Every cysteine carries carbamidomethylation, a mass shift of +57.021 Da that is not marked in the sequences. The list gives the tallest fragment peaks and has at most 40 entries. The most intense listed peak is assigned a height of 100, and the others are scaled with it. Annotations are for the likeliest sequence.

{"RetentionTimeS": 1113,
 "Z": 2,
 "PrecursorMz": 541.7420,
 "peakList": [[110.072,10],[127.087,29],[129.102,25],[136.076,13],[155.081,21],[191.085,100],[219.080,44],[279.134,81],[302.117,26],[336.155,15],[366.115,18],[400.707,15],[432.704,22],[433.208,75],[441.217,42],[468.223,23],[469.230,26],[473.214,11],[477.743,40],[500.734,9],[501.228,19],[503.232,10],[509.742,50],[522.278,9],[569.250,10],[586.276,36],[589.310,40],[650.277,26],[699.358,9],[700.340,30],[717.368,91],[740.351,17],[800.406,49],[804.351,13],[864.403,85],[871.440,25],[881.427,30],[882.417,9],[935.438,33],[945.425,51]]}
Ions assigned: y2 279.134, y3 336.155, y4 433.208, y5 589.310, y6 717.368, y7 864.403, y7²⁺ 432.704, y8 935.438, y8²⁺ 468.223, b2 219.080, b3 366.115, b5 650.277, b7 804.351, y6-NH3 700.340, y7-CH4SO 800.406, y7-CH4SO²⁺ 400.707, y8-CH4SO 871.440, b2-CH4SO 155.081, b3-CH4SO 302.117, b5-CH4SO 586.276, b7-CH4SO 740.351, a2 191.085, prec-CH4SO²⁺ 509.742, Y immonium 136.076
Possible peptides:
1. M[Oxidation]AM[Oxidation]QRPGPY (99%)
Formula: C45H71N13O14S2; Calculated mass: 1081.4685 Da; Matched intensity: 74%; Bond coverage: 7 of 8; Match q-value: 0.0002; Precursor neutral mass: 1081.469 Da; Stretches of unproven order: P8-Y9

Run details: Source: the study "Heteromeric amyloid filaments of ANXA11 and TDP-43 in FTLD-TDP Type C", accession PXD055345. Species sampled: Homo sapiens. Proteins were cut into peptides with chymotrypsin. MS2 spectra: HCD, acquired on Q Exactive Plus.